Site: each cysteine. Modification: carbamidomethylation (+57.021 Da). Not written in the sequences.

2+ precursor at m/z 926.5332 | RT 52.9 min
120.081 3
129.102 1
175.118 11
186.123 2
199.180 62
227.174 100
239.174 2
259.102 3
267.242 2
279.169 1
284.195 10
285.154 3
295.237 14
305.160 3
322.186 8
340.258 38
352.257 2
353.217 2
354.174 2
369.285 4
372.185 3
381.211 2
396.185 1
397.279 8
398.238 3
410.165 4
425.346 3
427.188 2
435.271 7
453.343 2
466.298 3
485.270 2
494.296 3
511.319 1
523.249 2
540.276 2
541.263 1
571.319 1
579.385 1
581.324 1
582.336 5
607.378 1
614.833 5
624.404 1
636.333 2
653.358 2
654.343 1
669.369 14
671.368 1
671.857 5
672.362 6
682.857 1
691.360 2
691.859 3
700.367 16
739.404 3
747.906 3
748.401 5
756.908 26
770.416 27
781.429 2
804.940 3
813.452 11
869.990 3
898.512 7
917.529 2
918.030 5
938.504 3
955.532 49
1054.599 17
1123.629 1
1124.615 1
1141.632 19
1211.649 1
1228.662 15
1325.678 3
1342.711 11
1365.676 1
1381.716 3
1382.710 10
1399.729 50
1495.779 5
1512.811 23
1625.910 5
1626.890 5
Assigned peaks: 120.081 [imm F] | 175.118 [y1] | 186.123 [internal GK] | 199.180 [a2] | 227.174 [b2] | 259.102 [internal GNS] | 284.195 [internal LIG] | 285.154 [internal IGN] | 305.160 [y2-NH3] | 322.186 [y2] | 340.258 [b3] | 372.185 [internal IGNS] | 397.279 [internal LLIG] | 398.238 [internal LIGN] | 425.346 [a4] | 435.271 [y3] | 453.343 [b4] | 571.319 [y10++] | 582.336 [y4] | 607.378 [b6-NH3] | 614.833 [y11++] | 624.404 [b6] | 669.369 [y5] | 671.857 [y12++] | 672.362 [y12++ isotope] | 691.360 [y13-H2O++] | 691.859 [y13-NH3++] | 700.367 [y13++] | 747.906 [y14-H2O++] | 748.401 [y14-NH3++] | 756.908 [y14++] | 770.416 [y6] | 804.940 [y15-NH3++] | 813.452 [y15++] | 869.990 [y16++] | 898.512 [y7] | 917.529 [prec-H2O++] | 918.030 [prec-NH3++] | 938.504 [y8-NH3] | 955.532 [y8] | 1054.599 [y9] | 1123.629 [y10-H2O] | 1124.615 [y10-NH3] | 1141.632 [y10] | 1228.662 [y11] | 1325.678 [y12-NH3] | 1342.711 [y12] | 1381.716 [y13-H2O] | 1382.710 [y13-NH3] | 1399.729 [y13] | 1495.779 [y14-NH3] | 1512.811 [y14]
Plausible peptides:
1) LLLIGNSSVGKTSFLFR 35%
2) LLIIGNSSVGKTSFLFR 30%
3) ILIIGNSSVGKTSFLFR 30%
These differ only by I and L, which have the same mass.
Measured neutral mass: 1851.052 Da

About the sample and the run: The specimen is from Homo sapiens. enzyme=trypsin. MS2 fragmentation method: HCD.